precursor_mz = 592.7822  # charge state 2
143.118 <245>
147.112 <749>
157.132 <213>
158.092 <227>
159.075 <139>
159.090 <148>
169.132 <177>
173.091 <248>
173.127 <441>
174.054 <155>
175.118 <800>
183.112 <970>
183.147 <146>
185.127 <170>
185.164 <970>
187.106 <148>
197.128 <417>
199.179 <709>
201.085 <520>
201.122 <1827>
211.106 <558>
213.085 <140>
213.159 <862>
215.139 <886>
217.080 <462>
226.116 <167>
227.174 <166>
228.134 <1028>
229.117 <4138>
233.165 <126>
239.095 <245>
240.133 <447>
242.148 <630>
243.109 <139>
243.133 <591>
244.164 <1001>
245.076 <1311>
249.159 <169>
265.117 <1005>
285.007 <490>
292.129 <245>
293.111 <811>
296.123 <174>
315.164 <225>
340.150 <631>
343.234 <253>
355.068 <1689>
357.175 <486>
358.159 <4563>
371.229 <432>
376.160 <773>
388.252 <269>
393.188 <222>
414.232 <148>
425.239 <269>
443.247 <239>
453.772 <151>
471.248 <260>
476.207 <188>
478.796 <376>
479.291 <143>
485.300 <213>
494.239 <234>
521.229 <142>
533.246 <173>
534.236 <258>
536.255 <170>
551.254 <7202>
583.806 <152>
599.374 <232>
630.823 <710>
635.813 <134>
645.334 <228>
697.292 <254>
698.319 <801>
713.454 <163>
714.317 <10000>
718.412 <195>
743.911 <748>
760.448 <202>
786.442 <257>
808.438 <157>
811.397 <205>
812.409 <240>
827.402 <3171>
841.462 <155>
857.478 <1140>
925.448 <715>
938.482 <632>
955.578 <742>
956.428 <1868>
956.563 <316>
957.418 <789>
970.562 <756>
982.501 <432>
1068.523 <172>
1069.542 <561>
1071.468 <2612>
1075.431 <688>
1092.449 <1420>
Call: LDELYGTW[Dioxidation]R
ID confidence: 0.90
Chemical formula: C53H77N13O18 | Theoretical neutral mass: 1183.5510 Da | Error: -0.9 ppm | Matched intensity: 55% | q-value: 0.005 | Neutral mass: 1183.550 Da | Stretches of unproven order: none
Labelled peaks:
y(1)-17: 158.092
int(GT): 159.075
W immonium: 159.090
y(1): 175.118
a(2): 201.122
b(2)-18: 211.106
int(EL-28): 215.139
int(DE-28): 217.080
b(2): 229.117
int(EL): 243.133
int(DE): 245.076
b(3)-18: 340.150
b(3): 358.159
y(2)-17: 376.160
y(2): 393.188
a(4): 443.247
b(4): 471.248
y(3): 494.239
y(4)-18: 533.246
y(4): 551.254
y(5)-17: 697.292
y(5): 714.317
y(6): 827.402
y(8): 1071.468

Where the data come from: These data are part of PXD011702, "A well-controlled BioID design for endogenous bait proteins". Sample organism: Homo sapiens. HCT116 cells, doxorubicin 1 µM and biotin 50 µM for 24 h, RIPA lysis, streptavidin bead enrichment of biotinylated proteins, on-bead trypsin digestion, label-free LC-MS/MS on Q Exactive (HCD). Recorded for this sample: strain: HCT116; material: cells; treatment: doxorubicin and biotin; dose: doxorubicin 1 µM; biotin 50 µM; time: 24 h; medium: McCoy's 5A with dialyzed FBS; extract: streptavidin enrichment of biotinylated proteins. Protein cleavage by trypsin. Data were collected on Q Exactive. Note that fragments of known charge are reported as if singly charged.